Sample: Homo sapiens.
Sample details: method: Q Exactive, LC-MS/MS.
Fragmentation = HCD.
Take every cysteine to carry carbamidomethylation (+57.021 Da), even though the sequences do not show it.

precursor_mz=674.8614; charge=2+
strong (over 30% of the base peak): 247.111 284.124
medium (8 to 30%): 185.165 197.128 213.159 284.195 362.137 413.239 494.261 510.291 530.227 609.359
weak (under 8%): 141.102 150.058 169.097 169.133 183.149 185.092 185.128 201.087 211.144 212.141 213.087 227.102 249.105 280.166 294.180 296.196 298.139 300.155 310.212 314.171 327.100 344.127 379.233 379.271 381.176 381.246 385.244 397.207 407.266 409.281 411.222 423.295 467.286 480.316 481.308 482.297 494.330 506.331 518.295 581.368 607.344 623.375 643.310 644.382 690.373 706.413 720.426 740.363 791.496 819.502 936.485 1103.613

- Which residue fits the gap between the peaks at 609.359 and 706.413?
  A difference of 97.054 is observed; it matches proline (P), residue mass 97.053.

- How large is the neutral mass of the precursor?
  Subtract 1.00728 from the m/z and multiply the result by 2: 1347.708 Da.

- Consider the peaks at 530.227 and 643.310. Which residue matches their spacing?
  A difference of 113.083 is observed; it matches leucine or isoleucine (L/I), residue mass 113.084.

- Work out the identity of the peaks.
  150.058 y1 +M
247.111 y2 +P
362.137 y3 +D
530.227 y5 +PA
643.310 y6 +L
740.363 y7 +P
936.485 y9 +PV
213.159 b2 +VL
284.195 b3 +A
413.239 b4 +E
510.291 b5 +P
609.359 b6 +V
706.413 b7 +P
819.502 b8 +L
344.127 y3-H2O
185.165 a2
385.244 a4
482.297 a5
581.368 a6
791.496 a8
141.102 internal-PA-CO
169.097 internal-PA
169.133 internal-PV-CO
183.149 internal-PL-CO
185.092 internal-DP-CO
185.128 internal-LA
197.128 internal-PV
201.087 internal-AE
211.144 internal-PL
213.087 internal-DP
227.102 internal-EP
284.124 internal-PAD
294.180 internal-PVP
298.139 internal-AEP
310.212 internal-VPL
314.171 internal-LAE
379.233 internal-PLPA
381.176 internal-PADP
397.207 internal-AEPV
407.266 internal-PVPL
411.222 internal-LAEP
494.261 internal-PLPAD

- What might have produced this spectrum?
  1. VLAEPVPLPADPM (prob. 0.99)